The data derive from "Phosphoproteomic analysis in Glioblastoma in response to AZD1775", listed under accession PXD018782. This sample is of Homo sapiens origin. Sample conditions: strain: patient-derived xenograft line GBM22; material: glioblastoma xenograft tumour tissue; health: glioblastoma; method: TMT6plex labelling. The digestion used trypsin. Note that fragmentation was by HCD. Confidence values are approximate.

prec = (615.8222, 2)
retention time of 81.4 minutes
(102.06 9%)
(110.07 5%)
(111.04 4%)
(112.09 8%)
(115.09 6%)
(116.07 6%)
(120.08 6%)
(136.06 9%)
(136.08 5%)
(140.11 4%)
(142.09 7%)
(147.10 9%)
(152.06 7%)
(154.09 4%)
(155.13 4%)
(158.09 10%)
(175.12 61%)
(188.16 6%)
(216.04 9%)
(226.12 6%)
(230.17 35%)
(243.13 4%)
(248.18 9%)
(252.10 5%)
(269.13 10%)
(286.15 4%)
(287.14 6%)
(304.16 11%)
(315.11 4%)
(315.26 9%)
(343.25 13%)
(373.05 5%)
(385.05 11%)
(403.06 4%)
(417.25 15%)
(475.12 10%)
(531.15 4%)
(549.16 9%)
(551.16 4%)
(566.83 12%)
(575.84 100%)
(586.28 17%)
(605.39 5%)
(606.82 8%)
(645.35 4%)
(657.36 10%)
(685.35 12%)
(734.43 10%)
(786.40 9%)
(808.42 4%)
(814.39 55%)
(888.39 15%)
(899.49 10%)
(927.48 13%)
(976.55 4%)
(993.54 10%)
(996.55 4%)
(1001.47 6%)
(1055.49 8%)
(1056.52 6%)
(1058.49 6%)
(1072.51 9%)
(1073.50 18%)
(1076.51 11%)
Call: [TMT6plex]-IY[Phospho]VEIER (almost certain)
Modifications: a TMT 6/10/11-plex tag on the N-terminus and phosphorylation on Y2; Chemical formula: C50[13C]4H89N11[15N]O18P; Precursor error: +3.1 ppm; Backbone bonds with an ion: 6 of 6; Stretches of unproven order: none
Ions assigned:
mz,ion
175.12,y1
304.16,y2
417.25,y3
645.35,y5
888.39,y6
343.25,b1
586.28,b2
685.35,b3
814.39,b4
927.48,b5
1056.52,b6
158.09,y1-NH3
286.15,y2-H2O
287.14,y2-NH3
315.26,a1
657.36,a3
786.40,a4
899.49,a5
566.83,p-H3PO4^2
606.82,p-H2O^2
102.06,immonium E
112.09,immonium R-NH3
136.08,immonium Y
216.04,immonium Y(ph)
230.17,cleaved tag